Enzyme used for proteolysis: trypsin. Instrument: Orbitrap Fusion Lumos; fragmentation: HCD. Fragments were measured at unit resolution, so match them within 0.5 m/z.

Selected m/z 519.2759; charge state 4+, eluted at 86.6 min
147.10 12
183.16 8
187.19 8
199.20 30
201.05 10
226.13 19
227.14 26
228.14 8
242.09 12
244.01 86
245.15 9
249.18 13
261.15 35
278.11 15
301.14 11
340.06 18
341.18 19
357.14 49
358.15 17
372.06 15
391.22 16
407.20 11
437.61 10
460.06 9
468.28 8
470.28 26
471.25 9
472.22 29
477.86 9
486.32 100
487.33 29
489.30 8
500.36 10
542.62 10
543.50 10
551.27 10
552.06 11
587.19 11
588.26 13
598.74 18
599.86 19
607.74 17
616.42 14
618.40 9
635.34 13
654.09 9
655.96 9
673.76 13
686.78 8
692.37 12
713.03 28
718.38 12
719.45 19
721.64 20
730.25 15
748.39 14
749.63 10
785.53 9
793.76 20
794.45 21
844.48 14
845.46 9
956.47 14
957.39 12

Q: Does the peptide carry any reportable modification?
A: No modifications to list.

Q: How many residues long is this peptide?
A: The peptide has 17 residues.

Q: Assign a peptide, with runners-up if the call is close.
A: DQLIYNLLKEEQTPQNK
Confidence in the match: 99%
Also possible: none in contention

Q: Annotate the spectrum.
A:
y1: 147.10
b2-H2O: 226.13
b2: 244.01
y2: 261.15
b3: 357.14
b3+i: 358.15
y4-H2O: 468.28
b4: 470.28
b4+i: 471.25
y4: 486.32
y9^2 or b9^2: 551.27
y5: 587.19
y12^2: 721.64
y7: 844.48
y7+i: 845.46